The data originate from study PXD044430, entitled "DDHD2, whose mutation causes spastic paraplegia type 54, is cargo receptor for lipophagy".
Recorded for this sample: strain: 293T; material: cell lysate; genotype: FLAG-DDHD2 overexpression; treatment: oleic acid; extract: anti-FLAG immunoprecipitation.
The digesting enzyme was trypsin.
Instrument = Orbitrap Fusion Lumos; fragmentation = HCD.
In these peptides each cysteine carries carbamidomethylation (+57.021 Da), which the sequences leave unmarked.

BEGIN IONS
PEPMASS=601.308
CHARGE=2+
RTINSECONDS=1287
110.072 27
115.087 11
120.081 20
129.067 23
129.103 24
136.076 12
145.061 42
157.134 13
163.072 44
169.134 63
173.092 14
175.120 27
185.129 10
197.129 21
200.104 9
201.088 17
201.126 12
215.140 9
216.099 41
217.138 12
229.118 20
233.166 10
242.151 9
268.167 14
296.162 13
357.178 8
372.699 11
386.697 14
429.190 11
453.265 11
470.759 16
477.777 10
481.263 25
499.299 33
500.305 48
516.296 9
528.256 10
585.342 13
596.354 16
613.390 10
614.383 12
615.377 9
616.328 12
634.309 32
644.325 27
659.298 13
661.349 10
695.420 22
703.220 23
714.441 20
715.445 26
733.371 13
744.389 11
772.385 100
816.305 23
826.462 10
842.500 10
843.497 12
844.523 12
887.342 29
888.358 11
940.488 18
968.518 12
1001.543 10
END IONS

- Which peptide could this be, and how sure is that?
  1. LMVHYQPVAGS (prob. 0.99)

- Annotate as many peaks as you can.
    772.385 b6
  163.072 y2
  145.061 y2-18
  216.099 y3-18
  110.072 imm. H
  644.325 b5
  481.263 b4
  268.167 internal PVA
  386.697 b6^2+
  136.076 imm. Y
  217.138 a2
  616.328 a5
  429.190 internal HYQ
  453.265 a4
  744.389 a6
  528.256 internal VHYQ

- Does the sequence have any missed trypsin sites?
  There are none.

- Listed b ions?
  b4, b5 and b6.

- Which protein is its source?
  Triacylglycerol hydrolase DDHD2 (DDHD2, O94830), residues 168 to 178.

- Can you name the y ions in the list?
  y2.